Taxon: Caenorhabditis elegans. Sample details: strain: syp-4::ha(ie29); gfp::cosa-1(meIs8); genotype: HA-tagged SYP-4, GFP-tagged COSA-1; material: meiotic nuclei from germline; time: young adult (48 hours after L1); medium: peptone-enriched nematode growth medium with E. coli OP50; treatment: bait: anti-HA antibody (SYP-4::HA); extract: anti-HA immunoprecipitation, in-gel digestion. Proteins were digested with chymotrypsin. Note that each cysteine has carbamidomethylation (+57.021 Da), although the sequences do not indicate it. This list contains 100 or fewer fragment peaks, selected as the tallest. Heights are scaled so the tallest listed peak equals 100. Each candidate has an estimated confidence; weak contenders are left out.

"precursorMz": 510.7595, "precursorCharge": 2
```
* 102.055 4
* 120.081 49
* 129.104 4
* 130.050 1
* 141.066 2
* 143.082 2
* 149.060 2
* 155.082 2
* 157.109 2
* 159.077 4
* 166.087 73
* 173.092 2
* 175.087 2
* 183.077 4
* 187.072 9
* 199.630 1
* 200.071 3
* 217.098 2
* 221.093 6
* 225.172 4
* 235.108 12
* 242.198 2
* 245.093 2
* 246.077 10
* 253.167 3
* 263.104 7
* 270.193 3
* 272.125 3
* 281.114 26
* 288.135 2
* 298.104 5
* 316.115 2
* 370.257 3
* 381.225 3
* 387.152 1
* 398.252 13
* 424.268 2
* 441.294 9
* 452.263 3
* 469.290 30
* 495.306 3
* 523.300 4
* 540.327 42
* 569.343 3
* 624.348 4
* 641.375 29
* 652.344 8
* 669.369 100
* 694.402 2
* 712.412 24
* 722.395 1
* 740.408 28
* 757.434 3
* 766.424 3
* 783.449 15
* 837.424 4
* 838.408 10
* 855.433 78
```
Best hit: RIQAAEADF
Estimated confidence: 0.99
Theoretical neutral mass: 1019.5036 Da
Precursor error: +0.8 ppm
Intensity explained: 86%
Bonds covered: 7 of 8
Protein match: Small ribosomal subunit protein eS4 (rps-4, Q9N3X2)
Precursor neutral mass: 1019.504 Da
Stretches of unproven order: R1-I2
Peak identities:
m/z 166.087: y1
m/z 281.114: y2
m/z 270.193: b2
m/z 398.252: b3
m/z 469.290: b4
m/z 540.327: b5
m/z 669.369: b6
m/z 740.408: b7
m/z 855.433: b8
m/z 263.104: y2-H2O
m/z 253.167: b2-NH3
m/z 381.225: b3-NH3
m/z 452.263: b4-NH3
m/z 523.300: b5-NH3
m/z 652.344: b6-NH3
m/z 722.395: b7-H2O
m/z 837.424: b8-H2O
m/z 838.408: b8-NH3
m/z 242.198: a2
m/z 370.257: a3
m/z 441.294: a4
m/z 641.375: a6
m/z 712.412: a7
m/z 143.082: internal AA
m/z 159.077: internal AD-CO
m/z 187.072: internal AD
m/z 272.125: internal AAE
m/z 298.104: internal EAD-H2O
m/z 316.115: internal EAD
m/z 387.152: internal AEAD
m/z 102.055: E immonium
m/z 120.081: F immonium